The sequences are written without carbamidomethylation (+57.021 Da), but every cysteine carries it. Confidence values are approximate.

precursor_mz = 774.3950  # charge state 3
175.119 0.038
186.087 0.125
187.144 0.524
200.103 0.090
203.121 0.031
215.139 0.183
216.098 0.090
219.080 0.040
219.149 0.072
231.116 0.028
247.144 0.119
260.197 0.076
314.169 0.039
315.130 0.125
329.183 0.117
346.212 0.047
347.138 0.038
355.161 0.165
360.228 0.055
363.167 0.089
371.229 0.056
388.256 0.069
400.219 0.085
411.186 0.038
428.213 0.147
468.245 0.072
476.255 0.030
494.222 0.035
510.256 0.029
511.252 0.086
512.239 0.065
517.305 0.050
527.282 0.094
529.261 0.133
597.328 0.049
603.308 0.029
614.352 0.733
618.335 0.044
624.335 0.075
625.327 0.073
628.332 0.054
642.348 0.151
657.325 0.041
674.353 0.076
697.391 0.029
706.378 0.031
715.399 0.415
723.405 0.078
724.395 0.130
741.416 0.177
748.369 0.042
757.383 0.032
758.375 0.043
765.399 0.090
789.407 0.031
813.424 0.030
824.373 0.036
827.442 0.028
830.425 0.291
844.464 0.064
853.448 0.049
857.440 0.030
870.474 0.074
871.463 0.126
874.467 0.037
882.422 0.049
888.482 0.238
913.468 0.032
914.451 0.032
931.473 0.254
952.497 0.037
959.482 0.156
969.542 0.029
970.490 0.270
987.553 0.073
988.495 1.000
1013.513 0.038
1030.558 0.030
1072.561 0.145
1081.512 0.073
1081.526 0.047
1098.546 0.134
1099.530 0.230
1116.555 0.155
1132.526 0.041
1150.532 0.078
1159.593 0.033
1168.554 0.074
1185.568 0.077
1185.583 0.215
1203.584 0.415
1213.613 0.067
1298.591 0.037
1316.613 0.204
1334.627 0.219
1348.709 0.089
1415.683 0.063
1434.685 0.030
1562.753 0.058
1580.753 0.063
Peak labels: 260.197 (y2 +LK), 388.256 (y3 +Q), 614.352 (y5 +PE), 715.399 (y6 +T), 830.425 (y7 +D), 931.473 (y8 +T), 988.495 (y9 +G), 1116.555 (y10 +Q), 1203.584 (y11 +S), 1334.627 (y12 +M), 1580.753 (y14 +FV), 215.139 (b2 +TL), 329.183 (b3 +N), 400.219 (b4 +A), 529.261 (b5 +E), 642.348 (b6 +I), 741.416 (b7 +V), 888.482 (b8 +F), 987.553 (b9 +V), 371.229 (y3-NH3), 597.328 (y5-NH3), 697.391 (y6-H2O), 913.468 (y8-H2O), 914.451 (y8-NH3), 970.490 (y9-H2O), 1098.546 (y10-H2O), 1099.530 (y10-NH3), 1185.568 (y11-H2O), 1316.613 (y12-H2O), 1415.683 (y13-H2O), 1562.753 (y14-H2O), 511.252 (b5-H2O), 512.239 (b5-NH3), 624.335 (b6-H2O), 723.405 (b7-H2O), 724.395 (b7-NH3), 870.474 (b8-H2O), 871.463 (b8-NH3), 969.542 (b9-H2O), 187.144 (a2), 186.087 (int NA), 203.121 (int VM-CO), 216.098 (int SQ), 219.080 (int MS), 219.149 (int VF-CO), 231.116 (int VM), 247.144 (int VF), 314.169 (int AEI), 315.130 (int NAE), 346.212 (int VFV), 347.138 (int MSQ), 355.161 (int PEQ), 360.228 (int IVF), 428.213 (int LNAE), 468.245 (int PEQL)
Candidates: {"TLNAEIVFVMSQGTDTPEQLK": "99%"}
Modifications: none | Theoretical neutral mass: 2320.1621 Da | Share of listed intensity explained: 77% | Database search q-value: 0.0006 | Observed mass: 2320.163 Da

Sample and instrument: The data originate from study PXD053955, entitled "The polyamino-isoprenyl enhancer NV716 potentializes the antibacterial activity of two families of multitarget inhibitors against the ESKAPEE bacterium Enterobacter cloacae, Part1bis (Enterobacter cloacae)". Sample species: Enterobacter cloacae. The proteins had been digested by trypsin. The peptides were measured on Q Exactive Plus. Note that fragments of known charge are reported as if singly charged.